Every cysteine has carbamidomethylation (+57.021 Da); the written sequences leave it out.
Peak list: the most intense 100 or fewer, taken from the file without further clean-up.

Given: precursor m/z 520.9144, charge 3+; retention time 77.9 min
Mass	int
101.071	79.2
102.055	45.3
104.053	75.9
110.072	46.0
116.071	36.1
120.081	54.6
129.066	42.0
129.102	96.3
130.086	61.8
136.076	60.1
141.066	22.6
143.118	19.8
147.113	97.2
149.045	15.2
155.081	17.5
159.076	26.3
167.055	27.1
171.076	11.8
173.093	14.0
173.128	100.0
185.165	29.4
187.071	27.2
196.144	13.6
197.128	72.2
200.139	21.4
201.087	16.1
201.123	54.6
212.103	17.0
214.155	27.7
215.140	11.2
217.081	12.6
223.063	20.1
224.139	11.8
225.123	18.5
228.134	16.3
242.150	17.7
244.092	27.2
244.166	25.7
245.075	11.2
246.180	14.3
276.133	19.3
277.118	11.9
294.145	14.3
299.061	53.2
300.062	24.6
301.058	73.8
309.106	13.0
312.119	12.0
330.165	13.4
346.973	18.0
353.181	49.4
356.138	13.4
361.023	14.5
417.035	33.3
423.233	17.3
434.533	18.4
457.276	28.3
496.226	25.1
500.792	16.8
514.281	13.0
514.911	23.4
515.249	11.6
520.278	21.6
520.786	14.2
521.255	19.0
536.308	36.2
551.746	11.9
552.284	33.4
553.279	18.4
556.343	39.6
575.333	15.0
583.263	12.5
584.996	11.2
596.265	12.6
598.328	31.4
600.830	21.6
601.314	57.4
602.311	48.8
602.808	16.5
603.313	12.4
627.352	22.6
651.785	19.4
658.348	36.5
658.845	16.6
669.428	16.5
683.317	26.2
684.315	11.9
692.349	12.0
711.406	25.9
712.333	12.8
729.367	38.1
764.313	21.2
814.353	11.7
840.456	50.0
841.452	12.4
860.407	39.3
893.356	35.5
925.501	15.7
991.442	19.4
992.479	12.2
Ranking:
1. QLQAEMMQSHMVK - firm, 99%
Mass error: -2.9 ppm
Intensity explained: 37%
Cleavages seen: 9 of 12
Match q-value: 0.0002
Protein match: von Willebrand factor A domain-containing protein 8 (VWA8, A3KMH1)
Order not fixed by the main ion series: Q1-L2, A4-E5, H10-M11
Assigned peaks: 101.071 is a1+; 102.055 is immonium E; 104.053 is immonium M; 110.072 is immonium H; 129.102 is y1-H2O+; 130.086 is y1-NH3+; 147.113 is y1+; 214.155 is a2+; 224.139 is b2-H2O+; 225.123 is b2-NH3+; 242.150 is b2+; 246.180 is y2+; 353.181 is b3-NH3+; 356.138 is internal SHM; 423.233 is b4-H2O+; 496.226 is y8++; 514.281 is y4+; 514.911 is precursor-H2O+++; 515.249 is precursor-H2O+++ M+1; 551.746 is y9-H2O++; 552.284 is b5-H2O+; 596.265 is y10++; 601.314 is y5+; 651.785 is y11-NH3++; 683.317 is b6-H2O+; 684.315 is b6-H2O+ M+1; 712.333 is y6-NH3+; 729.367 is y6+; 814.353 is b7-H2O+; 860.407 is y7+; 991.442 is y8+

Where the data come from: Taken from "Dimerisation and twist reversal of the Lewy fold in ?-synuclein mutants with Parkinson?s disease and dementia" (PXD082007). The sample was obtained from Homo sapiens. The sample: material: brain; extract: sarkosyl-insoluble fraction; method: label-free LC-MS/MS, Q Exactive Plus. Proteolytic enzyme: trypsin. The experiment used HCD for fragmentation.